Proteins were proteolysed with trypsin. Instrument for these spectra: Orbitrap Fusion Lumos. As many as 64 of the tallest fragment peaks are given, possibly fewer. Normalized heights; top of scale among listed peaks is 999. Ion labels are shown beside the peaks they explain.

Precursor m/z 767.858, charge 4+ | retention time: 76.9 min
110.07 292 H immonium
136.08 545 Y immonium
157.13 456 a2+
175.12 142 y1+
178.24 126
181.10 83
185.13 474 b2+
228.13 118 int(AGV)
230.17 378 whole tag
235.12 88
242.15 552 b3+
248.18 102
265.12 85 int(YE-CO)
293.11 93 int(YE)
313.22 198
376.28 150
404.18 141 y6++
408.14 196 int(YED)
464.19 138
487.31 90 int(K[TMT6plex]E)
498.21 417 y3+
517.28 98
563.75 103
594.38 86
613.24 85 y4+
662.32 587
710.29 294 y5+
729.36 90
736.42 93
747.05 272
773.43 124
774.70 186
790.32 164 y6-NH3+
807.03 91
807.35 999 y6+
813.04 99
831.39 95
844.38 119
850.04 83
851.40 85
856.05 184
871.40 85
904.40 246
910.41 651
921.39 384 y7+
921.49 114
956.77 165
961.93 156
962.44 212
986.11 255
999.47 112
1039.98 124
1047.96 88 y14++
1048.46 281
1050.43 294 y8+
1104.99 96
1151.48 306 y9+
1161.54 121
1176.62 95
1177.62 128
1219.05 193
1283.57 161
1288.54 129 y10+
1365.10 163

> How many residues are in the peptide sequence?
Residues: 23.

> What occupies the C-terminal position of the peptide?
That is arginine (R).

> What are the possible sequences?
- IAGVYEDLLK[TMT6plex]EC[Carbamidomethyl]C[Carbamidomethyl]HTENPPDC[Carbamidomethyl]YR (prob. 99%)

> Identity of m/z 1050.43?
The peak at m/z 1050.43 belongs to y8+, i.e. the last 8 residues (ENPPDCYR), charge 1+.

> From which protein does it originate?
Albumin domain-containing protein (AFM, A0ABI7XFI2), residues 373 to 395.

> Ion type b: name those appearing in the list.
b2 and b3.

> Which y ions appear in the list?
y1, y3, y4, y5, y6, y7, y8, y9, y10 and y14.